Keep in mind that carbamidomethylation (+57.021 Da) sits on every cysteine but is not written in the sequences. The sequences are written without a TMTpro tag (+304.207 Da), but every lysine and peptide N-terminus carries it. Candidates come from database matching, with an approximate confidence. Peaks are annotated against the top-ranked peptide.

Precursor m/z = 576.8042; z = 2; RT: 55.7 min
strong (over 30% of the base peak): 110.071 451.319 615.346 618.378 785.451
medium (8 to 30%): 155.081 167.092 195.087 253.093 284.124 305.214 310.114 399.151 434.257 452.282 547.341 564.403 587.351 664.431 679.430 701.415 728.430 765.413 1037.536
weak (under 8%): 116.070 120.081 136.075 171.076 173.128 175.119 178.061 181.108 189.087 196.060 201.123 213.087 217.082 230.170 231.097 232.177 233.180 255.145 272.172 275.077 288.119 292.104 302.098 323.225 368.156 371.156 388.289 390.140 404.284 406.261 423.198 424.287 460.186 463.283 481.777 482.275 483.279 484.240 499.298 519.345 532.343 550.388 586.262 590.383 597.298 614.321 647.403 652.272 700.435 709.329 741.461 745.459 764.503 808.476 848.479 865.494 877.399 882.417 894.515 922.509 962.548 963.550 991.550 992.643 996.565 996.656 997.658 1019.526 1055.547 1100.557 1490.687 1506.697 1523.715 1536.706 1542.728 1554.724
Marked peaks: 110.071: imm H; 785.451: b(4); 615.346: b(2); 452.282: b(1); 728.430: b(3); 253.093: HD internal; 310.114: GHD internal; 587.351: a(2); 305.214: intact tag; 1037.536: b(6); 167.092: GH-CO internal; 195.087: GH internal; 894.515: a(5); 700.435: a(3); 116.070: y(1); 424.287: a(1); 136.075: imm Y; 231.097: y(2); 120.081: imm F; 922.509: b(5); 423.198: IGHD internal; 213.087: y(2)-H2O; 1019.526: b(6)-H2O; 368.156: y(3)
Peptide: FYIGHDP (secure)
Molecular formula: C49[13C]7H78N10[15N]2O14
Calculated mass: 1151.5936 Da
Intensity explained: 50%
Backbone bonds with an ion: 6 of 6
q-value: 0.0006
Species: Rattus norvegicus
Order taken from the database: none

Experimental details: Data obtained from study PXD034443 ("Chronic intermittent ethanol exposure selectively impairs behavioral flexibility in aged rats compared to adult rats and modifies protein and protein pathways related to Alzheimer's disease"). The sample was taken from Rattus norvegicus. The sample: material: hippocampus; time: young adult (8 weeks old at start); tmt mix: ethanol gavage and water gavage rats; fraction: 18. Proteins were digested with trypsin. The spectra were recorded on Q Exactive HF.